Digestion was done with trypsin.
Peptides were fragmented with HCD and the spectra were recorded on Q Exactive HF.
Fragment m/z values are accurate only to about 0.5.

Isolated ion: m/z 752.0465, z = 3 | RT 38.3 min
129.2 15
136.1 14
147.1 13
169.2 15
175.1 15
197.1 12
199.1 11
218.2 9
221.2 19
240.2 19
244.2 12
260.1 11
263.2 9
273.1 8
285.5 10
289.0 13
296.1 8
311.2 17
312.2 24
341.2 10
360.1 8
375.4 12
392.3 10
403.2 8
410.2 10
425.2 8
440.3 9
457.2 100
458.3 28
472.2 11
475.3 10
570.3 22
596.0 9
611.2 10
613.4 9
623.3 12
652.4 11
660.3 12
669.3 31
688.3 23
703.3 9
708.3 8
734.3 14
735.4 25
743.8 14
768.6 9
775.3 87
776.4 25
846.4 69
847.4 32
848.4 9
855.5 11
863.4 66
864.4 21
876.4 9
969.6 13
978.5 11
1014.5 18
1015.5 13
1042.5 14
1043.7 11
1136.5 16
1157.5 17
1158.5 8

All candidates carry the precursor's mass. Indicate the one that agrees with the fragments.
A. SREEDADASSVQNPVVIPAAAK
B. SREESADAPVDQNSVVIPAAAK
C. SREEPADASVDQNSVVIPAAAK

(B)

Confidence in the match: 99%
Marked peaks: y1 147.1 | y2 218.2 | b2 244.2 | y3 289.0 | y4 360.1 | y5 457.2 | y5 isotope 458.3 | b9(2+) 472.2 | y6 570.3 | y7-17 652.4 | b6 660.3 | y7 669.3 | b14(2+) 743.8 | y8 768.6 | b7 775.3 | b7 isotope 776.4 | b8 846.4 | b8 isotope 847.4 | y9 855.5 | y10 969.6 | a10 1014.5 | b10 1042.5 | b10 isotope 1043.7 | b11 1157.5 | b11 isotope 1158.5